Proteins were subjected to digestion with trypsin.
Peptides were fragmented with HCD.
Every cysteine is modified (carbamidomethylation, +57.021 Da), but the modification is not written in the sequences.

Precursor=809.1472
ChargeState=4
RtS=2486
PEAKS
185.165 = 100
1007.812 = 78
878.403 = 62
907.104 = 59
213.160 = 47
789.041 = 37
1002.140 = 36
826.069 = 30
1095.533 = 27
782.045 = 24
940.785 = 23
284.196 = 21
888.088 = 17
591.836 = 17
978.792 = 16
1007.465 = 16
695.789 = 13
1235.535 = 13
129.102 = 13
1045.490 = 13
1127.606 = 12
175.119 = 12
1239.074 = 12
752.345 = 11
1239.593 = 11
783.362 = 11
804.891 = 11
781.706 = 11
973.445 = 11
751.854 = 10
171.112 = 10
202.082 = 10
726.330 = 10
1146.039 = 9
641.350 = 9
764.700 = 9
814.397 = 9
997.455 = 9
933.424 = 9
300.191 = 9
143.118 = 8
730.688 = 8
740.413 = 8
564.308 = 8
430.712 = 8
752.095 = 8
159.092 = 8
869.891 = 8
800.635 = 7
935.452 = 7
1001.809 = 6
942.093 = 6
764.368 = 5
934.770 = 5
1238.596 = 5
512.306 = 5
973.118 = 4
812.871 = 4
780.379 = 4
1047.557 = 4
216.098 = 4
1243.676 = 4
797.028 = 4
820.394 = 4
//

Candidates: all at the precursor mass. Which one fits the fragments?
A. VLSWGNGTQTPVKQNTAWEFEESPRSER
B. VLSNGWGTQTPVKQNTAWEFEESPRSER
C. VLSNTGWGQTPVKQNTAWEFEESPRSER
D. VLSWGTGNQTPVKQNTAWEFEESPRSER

C, which is VLSNTGWGQTPVKQNTAWEFEESPRSER.

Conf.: firm
Fragment ions:
185.17 a2
1007.81 y26^3
907.10 y23^3
213.16 b2
826.07 y21^3
1095.53 y18^2
940.79 y24^3
888.09 y22^3
978.79 y25^3
1045.49 y27^3
175.12 y1
804.89 precursor-17^4
202.08 SN internal
726.33 y11^2
1146.04 y19^2
764.70 y19^3 iso1
997.46 y16^2
933.42 y15^2
300.19 b3
730.69 y18^3
430.71 y7^2
159.09 W immonium
764.37 y19^3
1238.60 y21^2
216.10 NT internal